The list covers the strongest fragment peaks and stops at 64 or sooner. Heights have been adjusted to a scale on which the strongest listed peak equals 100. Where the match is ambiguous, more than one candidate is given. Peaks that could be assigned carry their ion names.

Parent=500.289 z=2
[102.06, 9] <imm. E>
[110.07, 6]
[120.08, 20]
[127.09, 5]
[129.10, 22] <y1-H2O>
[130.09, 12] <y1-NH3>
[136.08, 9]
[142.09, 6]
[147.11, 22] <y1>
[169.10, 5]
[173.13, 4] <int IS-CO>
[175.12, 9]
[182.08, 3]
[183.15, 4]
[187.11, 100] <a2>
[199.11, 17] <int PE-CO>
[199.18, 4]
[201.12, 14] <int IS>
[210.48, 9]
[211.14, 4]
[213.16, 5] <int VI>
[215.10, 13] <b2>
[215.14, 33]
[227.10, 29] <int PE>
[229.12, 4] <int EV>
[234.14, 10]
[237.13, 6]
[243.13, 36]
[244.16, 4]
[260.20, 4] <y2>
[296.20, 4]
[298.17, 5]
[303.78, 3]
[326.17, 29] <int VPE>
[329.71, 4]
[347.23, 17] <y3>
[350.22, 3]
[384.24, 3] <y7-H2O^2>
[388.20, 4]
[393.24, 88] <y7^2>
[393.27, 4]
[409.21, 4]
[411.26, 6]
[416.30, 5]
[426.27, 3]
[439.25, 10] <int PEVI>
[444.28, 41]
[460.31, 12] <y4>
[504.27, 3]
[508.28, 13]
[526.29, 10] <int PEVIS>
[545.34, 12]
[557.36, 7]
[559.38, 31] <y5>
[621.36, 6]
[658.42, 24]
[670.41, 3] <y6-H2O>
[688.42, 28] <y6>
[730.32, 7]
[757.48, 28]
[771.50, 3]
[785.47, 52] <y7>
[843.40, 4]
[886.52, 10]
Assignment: DVPEVISLK
Chance of being right: 99%
Other possibilities: nothing close
Modifications: none
Elemental formula: C45H78N10O15
Calculated mass: 998.5648 Da
Intensity explained: 59%
Source protein: Protein CutA homolog (LOC116297729, A0A6P8I2X6)
Residues: 109-117
Order not shown by the fragments: D1-V2

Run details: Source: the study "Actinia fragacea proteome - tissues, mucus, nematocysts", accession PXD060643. The analysed material came from Actinia fragacea. Proteolysis: trypsin. Instrument: Q Exactive HF (fragmentation by HCD).